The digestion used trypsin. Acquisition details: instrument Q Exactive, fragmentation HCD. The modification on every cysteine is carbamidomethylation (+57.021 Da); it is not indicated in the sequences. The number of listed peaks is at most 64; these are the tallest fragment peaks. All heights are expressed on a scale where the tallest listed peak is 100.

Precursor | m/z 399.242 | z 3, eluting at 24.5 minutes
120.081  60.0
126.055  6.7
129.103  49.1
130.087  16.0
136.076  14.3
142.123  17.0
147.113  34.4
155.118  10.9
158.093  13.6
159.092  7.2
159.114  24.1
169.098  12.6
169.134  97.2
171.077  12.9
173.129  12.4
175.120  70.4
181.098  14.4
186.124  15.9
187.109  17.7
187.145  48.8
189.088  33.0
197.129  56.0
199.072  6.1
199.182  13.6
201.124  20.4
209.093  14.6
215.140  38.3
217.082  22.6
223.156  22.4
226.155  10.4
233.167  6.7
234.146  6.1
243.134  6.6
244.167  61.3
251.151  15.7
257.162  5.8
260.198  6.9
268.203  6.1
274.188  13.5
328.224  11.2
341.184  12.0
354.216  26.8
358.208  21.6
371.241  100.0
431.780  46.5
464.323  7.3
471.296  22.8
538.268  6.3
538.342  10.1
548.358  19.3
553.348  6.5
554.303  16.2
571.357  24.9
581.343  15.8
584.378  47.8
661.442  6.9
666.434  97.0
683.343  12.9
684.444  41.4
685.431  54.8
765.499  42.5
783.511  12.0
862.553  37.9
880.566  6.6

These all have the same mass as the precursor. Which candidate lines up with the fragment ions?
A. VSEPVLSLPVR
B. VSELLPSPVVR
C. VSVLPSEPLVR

Answer: A
Number of matched b and y ions: 9 for A, 4 for B and 3 for C.

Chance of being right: 0.99
Annotated peaks:
mz,ion
158.093,y(1)-NH3
159.114,a(2)
169.098,b(2)-H2O
175.120,y(1)
186.124,y(3)²⁺
187.109,b(2)
257.162,y(2)-NH3
274.188,y(2)
354.216,y(3)-NH3
371.241,y(3)
431.780,y(8)-H2O²⁺
553.348,y(5)-H2O
571.357,y(5)
666.434,y(6)-H2O
684.444,y(6)
765.499,y(7)-H2O
783.511,y(7)
862.553,y(8)-H2O
880.566,y(8)